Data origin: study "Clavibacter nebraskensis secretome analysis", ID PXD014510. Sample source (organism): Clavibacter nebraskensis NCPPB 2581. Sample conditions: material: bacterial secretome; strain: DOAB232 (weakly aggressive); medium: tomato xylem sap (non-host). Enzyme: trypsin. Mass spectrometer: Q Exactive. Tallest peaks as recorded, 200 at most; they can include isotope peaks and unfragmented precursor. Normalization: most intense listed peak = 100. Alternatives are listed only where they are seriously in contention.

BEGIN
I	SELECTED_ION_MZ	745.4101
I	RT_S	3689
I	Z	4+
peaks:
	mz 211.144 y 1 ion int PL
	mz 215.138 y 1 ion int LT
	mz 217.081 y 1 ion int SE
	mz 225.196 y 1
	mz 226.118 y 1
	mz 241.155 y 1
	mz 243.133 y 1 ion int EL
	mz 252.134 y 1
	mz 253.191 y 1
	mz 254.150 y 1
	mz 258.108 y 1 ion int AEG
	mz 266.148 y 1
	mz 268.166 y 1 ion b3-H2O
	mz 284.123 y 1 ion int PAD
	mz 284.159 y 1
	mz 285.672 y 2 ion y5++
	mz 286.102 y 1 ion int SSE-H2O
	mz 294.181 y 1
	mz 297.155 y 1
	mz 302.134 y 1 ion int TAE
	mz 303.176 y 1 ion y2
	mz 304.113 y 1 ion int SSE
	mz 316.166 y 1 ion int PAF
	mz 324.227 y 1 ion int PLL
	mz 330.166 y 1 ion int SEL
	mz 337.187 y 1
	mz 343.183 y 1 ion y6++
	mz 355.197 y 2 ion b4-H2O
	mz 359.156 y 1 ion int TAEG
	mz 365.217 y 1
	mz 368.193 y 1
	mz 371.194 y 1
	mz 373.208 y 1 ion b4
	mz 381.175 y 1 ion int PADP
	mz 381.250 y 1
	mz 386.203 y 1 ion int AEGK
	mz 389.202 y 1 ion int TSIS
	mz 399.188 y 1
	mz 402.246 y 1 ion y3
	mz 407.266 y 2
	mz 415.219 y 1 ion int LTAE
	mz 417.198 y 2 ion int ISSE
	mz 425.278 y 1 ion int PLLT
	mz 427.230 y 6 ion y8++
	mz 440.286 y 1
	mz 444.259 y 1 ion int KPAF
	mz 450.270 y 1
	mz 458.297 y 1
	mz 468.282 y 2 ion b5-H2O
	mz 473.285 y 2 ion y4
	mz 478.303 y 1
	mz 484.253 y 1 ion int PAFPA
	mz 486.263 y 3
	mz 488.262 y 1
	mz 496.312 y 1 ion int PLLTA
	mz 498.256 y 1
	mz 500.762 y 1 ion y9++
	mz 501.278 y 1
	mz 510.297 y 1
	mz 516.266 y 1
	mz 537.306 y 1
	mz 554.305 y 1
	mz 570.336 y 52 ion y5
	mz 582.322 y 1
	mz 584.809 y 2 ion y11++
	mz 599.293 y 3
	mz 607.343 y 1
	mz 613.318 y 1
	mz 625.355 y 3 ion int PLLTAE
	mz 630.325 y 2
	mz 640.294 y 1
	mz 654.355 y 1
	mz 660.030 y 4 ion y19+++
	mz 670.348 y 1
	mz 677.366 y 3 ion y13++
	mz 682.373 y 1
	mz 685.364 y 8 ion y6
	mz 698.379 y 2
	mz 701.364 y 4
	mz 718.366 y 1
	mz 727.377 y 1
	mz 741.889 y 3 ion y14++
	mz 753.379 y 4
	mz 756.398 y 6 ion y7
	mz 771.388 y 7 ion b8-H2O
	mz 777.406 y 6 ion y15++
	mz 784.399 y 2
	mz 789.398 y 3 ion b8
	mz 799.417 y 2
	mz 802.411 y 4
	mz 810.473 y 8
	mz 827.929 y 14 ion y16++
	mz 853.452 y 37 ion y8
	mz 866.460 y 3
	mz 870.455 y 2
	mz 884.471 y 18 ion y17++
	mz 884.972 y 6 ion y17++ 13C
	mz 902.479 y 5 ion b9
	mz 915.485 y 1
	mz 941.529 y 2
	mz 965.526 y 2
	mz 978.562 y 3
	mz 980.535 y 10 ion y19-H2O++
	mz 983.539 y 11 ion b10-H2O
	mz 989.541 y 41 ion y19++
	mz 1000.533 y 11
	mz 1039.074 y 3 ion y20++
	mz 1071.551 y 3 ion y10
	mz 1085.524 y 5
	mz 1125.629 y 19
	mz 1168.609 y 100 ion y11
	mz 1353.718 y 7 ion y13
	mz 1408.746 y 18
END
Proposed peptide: ALTSISSELVPLLTAEGKPAFPADPAVQR (99%)
Modifications: none
Formula: C134H220N34O42
Theoretical neutral mass: 2977.6124 Da
Explained intensity: 76%
Organism: Clavibacter nebraskensis
Neutral mass: 2977.611 Da
Order not fixed by the main ion series: A1-S4, I5-E8, P11-L12, G17-K18, Q28-R29